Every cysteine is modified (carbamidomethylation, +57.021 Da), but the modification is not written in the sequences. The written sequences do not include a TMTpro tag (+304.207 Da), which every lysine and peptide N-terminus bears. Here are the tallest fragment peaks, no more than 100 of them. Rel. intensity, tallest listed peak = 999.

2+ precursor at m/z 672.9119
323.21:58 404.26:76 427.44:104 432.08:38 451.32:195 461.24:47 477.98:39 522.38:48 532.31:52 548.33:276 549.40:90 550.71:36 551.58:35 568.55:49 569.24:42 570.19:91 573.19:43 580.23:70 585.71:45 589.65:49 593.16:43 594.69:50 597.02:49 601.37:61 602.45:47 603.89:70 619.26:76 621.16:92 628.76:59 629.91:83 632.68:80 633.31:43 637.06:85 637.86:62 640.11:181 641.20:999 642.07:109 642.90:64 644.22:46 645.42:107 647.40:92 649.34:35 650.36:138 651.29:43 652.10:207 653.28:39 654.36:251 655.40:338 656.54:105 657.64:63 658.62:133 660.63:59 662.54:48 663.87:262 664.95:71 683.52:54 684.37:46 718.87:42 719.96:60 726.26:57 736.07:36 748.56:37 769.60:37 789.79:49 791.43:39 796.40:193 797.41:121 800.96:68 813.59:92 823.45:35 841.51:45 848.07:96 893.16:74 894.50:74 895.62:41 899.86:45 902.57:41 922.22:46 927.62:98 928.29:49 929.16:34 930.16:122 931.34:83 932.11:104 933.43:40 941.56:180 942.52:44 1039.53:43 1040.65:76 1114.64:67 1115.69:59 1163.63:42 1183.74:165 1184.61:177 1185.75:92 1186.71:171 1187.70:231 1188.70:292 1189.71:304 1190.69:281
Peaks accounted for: b1 (404.26), y1 (451.32), b2 (461.24), y2 (522.38), b3 (532.31), y3 (650.36), y3 isotope (651.29), precursor-H2O(2+) (663.87), y4-NH3 (796.40), y4-NH3 isotope (797.41), y4 (813.59), b5 (823.45), b6 (894.50), b6 isotope (895.62), y6 (941.56), y6 isotope (942.52)
Best match: VGAYQAK
Estimated confidence: 90%
Explained intensity: 16%
Bonds covered: 6 of 6
Residues whose order the peaks leave open: none

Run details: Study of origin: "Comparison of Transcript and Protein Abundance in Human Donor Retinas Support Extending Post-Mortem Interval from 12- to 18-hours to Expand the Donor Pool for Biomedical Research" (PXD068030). Sample origin: Homo sapiens. The sample: material: retina (macular punch inferior to fovea); mixed in multiplex: post-mortem interval 12 h and 18 h, 7 donors; fraction: high pH fraction 30% acetonitrile. Digestion was done with trypsin. Tandem mass spectra were obtained on Orbitrap Eclipse by means of CID fragmentation. Fragment masses are of low resolution, good to about 0.5 m/z.